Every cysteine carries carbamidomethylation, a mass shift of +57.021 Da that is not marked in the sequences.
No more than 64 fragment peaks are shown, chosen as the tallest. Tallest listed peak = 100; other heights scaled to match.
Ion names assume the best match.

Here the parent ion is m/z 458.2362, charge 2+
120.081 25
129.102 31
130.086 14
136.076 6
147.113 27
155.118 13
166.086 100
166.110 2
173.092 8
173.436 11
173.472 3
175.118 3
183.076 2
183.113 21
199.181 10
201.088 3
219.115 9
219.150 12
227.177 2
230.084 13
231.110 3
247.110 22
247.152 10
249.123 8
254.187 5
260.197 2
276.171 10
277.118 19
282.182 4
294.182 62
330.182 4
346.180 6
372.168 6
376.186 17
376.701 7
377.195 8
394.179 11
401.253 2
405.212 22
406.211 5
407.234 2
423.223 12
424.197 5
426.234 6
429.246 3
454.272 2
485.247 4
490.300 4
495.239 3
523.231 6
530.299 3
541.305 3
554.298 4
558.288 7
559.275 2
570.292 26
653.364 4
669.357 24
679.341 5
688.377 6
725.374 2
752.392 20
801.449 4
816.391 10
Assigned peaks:
| m/z | ion |
|---|---|
| 147.113 | y1 |
| 294.182 | y2 |
| 423.223 | y3 |
| 570.292 | y4 |
| 669.357 | y5 |
| 816.391 | y6 |
| 247.110 | b2 |
| 346.180 | b3 |
| 129.102 | y1-H2O |
| 130.086 | y1-NH3 |
| 276.171 | y2-H2O |
| 405.212 | y3-H2O |
| 752.392 | y6-CH4SO |
| 183.113 | b2-CH4SO |
| 282.182 | b3-CH4SO |
| 429.246 | b4-CH4SO |
| 558.288 | b5-CH4SO |
| 219.115 | a2 |
| 426.234 | parent-CH4SO++ |
| 376.186 | internal-VFE |
| 394.179 | internal-M(+15.99)VF |
| 120.081 | imm. F |
Proposed sequence: VM(+15.99)VFEFK
Confidence in the match: near certain, 99%
Not ruled out: none
Mods: oxidation on M2; Monoisotopic mass: 914.4572 Da; Explained intensity: 54%; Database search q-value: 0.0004; Organism: Fusobacterium nucleatum; Measured neutral mass: 914.458 Da

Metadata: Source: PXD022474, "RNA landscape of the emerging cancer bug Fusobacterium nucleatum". The sample is from Fusobacterium nucleatum subsp. nucleatum ATCC 23726. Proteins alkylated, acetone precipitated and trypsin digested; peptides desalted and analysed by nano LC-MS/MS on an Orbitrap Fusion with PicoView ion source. Sample details: strain: ATCC 23726. The proteins underwent trypsin digestion. Fragmentation: HCD; instrument: Orbitrap Fusion.